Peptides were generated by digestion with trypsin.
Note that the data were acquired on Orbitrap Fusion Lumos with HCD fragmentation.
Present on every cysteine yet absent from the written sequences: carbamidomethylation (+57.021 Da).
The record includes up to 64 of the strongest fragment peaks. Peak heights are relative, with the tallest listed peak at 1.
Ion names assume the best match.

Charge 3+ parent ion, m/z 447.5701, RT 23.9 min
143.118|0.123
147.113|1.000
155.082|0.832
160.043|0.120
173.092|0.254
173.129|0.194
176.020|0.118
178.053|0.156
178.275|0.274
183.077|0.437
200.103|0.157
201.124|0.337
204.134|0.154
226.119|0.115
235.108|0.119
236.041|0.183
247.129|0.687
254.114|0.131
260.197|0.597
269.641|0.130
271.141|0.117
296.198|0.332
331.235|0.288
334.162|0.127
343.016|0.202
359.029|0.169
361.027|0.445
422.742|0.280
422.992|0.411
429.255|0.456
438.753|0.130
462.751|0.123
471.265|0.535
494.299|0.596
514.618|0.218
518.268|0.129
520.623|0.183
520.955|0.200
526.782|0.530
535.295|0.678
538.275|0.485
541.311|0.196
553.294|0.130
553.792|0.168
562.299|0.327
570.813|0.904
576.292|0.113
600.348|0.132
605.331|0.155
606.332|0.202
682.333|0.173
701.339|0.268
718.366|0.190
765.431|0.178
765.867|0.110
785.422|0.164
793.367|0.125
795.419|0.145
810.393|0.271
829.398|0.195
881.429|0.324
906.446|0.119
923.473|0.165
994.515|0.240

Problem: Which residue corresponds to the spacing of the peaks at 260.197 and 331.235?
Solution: A difference of 71.038 is observed; it matches alanine (A), residue mass 71.037.

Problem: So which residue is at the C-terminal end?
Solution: K, that is, lysine.

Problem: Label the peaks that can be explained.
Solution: 147.113: y1 | 173.092: a2 | 183.077: b2-H2O | 200.103: int. AQ | 235.108: int. YA | 254.114: b3-H2O | 260.197: y2 | 269.641: b5-H2O 2+ | 271.141: int. AAQ | 331.235: y3 | 462.751: y7-NH3 2+ | 471.265: y7 2+ | 494.299: y4 | 526.782: y8-NH3 2+ | 535.295: y8 2+ | 538.275: b5-H2O | 562.299: y9-NH3 2+ | 570.813: y9 2+ | 576.292: int. QRYQ | 605.331: y5-NH3 | 606.332: y10 2+ | 701.339: b6-H2O | 785.422: y6 | 829.398: b7-H2O

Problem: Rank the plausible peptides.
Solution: EAAQRYQYALK
How sure: secure